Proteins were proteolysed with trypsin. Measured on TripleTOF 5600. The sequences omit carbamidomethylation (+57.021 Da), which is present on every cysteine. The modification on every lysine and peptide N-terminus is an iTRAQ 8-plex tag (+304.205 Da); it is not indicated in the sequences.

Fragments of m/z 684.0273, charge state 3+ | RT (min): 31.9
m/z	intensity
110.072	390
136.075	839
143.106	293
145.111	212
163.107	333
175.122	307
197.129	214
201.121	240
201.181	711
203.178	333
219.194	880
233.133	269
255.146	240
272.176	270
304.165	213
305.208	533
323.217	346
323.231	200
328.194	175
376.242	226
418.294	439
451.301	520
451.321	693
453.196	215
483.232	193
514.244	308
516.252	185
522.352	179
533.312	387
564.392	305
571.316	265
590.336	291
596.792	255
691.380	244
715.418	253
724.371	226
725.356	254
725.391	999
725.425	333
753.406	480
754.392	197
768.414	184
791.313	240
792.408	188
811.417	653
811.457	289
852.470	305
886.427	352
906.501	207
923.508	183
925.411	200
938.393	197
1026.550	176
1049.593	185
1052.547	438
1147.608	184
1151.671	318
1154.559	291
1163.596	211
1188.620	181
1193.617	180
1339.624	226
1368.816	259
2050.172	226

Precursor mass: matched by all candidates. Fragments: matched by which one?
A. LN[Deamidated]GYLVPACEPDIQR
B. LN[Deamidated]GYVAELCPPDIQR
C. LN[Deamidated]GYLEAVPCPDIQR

B, that is, LN[Deamidated]GYVAELCPPDIQR. Matched b and y fragment ions: 4 for A, 7 for B and 4 for C.

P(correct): 99%
Ion assignments: 725.391 y6, 418.294 b1, 533.312 b2, 590.336 b3, 753.406 b4, 852.470 b5, 923.508 b6, 1052.547 b7, 1147.608 b8-H2O, 136.075 imm. Y, 305.208 intact tag